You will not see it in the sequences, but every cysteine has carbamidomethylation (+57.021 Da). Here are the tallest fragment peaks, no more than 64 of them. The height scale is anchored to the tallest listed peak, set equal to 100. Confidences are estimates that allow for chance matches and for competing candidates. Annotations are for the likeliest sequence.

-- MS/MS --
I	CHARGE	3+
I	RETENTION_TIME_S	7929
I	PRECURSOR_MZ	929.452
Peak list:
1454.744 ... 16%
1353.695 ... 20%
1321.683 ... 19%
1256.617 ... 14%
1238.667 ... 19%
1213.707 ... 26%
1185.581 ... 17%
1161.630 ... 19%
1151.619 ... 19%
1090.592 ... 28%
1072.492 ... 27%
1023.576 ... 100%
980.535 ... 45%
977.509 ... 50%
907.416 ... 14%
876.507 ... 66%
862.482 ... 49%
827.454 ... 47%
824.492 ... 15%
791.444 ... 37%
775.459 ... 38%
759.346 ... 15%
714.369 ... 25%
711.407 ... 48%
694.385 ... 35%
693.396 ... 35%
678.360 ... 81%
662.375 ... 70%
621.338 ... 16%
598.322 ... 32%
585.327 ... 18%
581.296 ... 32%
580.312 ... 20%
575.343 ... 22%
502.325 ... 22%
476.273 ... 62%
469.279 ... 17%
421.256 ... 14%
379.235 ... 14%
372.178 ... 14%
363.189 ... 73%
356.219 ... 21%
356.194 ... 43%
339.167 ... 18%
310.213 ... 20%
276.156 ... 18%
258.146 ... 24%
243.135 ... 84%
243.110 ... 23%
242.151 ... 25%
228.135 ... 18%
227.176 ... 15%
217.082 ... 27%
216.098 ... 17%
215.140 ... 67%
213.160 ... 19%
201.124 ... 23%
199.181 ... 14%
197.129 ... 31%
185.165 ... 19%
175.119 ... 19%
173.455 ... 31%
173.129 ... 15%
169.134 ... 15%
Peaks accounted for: y1 (175.119) | a2 (185.165) | b2 (213.160) | y3 (421.256) | y5 (621.338) | y6 (678.360) | y7 (791.444) | y8 (862.482) | y9 (977.509) | y10 (1090.592) | y11 (1161.630)
Ranked matches:
1) IVENDMYVLASETCALDAIGAEFVR | 90%
Modifications: only the fixed ones | Elemental formula: C121H192N30O41S2 | Bonds covered: 10 of 24 | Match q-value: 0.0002 | Protein match: Amidophosphoribosyltransferase (purF, D5RA29) | Taxon: Fusobacterium nucleatum | Observed mass: 2785.334 Da | Residues whose order the peaks leave open: I1-V2, E3-C14, A21-E22, F23-V24

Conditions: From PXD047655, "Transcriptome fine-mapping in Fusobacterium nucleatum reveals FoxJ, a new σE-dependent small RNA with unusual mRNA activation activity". Sample source (organism): Fusobacterium nucleatum subsp. nucleatum ATCC 23726. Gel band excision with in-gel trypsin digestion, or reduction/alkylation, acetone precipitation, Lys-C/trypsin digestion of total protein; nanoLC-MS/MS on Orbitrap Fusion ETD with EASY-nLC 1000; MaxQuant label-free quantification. Sample details: strain: ATCC 23726; material: cells; genome: NZ_CP028109.1. Digested with trypsin. Fragmentation was carried out by HCD, with Orbitrap Fusion as the instrument.